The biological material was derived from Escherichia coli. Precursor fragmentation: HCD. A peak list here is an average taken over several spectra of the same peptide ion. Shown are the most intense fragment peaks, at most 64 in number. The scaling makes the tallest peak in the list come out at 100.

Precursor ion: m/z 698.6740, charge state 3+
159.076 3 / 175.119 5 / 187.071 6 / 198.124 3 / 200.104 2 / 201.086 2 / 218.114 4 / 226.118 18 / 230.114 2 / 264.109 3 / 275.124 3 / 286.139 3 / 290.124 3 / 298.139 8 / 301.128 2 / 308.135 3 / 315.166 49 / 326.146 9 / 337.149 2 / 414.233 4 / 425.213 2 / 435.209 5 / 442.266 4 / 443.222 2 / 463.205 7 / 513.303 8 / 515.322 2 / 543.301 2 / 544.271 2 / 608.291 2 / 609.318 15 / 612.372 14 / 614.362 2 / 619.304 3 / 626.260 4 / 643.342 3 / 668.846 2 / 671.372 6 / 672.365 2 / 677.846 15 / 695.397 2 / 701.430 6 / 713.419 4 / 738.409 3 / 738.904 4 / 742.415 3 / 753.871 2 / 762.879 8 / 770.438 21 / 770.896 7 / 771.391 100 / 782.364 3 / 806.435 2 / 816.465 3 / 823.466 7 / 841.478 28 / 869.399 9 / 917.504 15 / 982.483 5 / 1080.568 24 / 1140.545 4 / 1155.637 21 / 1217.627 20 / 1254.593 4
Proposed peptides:
- M[Oxidation]FEKSTHHYTDSVGGILR 90%
Monoisotopic mass: 2093.0000 Da
Matched intensity: 25%
Protein match: Multidrug efflux pump subunit AcrB (acrB, P31224)
Protein's organism: Escherichia coli
Order not fixed by the main ion series: M1-T6, S12-L17
Fragment ions:
* 1080.568 = y10
* 1217.627 = y11
* 609.318 = y11++
* 917.504 = y9
* 677.846 = y12++
* 326.146 = STH internal
* 762.879 = y14-H2O++
* 463.205 = STHH internal
* 701.430 = y7
* 175.119 = y1
* 308.135 = STH-H2O internal
* 816.465 = y8
* 668.846 = y12-H2O++